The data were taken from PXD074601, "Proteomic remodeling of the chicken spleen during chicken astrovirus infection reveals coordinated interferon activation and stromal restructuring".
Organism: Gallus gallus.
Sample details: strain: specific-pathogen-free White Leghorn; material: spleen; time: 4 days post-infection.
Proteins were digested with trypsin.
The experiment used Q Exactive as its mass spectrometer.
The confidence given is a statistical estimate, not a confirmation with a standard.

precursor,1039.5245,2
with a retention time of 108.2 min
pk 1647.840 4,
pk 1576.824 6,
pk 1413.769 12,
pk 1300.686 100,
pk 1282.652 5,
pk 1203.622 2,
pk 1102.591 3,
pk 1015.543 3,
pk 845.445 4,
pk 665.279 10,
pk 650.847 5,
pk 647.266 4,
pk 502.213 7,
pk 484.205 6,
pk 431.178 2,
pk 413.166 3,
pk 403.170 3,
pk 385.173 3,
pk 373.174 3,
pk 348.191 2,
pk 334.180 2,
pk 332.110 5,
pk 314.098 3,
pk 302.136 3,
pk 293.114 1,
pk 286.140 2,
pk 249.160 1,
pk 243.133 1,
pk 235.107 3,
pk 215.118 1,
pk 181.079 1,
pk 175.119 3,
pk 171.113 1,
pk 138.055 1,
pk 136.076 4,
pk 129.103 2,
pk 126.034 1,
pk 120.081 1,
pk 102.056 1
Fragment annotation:
175.119,y1 +R
845.445,y8
1015.543,y10 +GL
1102.591,y11 +S
1203.622,y12 +T
1300.686,y13 +P
650.847,y13++
1413.769,y14 +I
1576.824,y15 +Y
332.110,b3 +ESD
431.178,b4 +V
502.213,b5 +A
665.279,b6 +Y
314.098,b3-H2O
413.166,b4-H2O
484.205,b5-H2O
647.266,b6-H2O
102.056,a1
171.113,int. VA
235.107,int. AY
286.140,int. DVA
302.136,int. SDV
348.191,int. AYI
373.174,int. SDVA
136.076,imm. Y
Peptide call: ESDVAYIPTSGLGGENLVTR - 99%
Formula: C89H144N24O33; Theoretical neutral mass: 2077.0328 Da; Mass error: +0.8 ppm; Share of listed intensity explained: 88%; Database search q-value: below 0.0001; Species: Gallus gallus; Precursor neutral mass: 2077.034 Da; Order taken from the database: E1-D3, G11-L12, G13-T19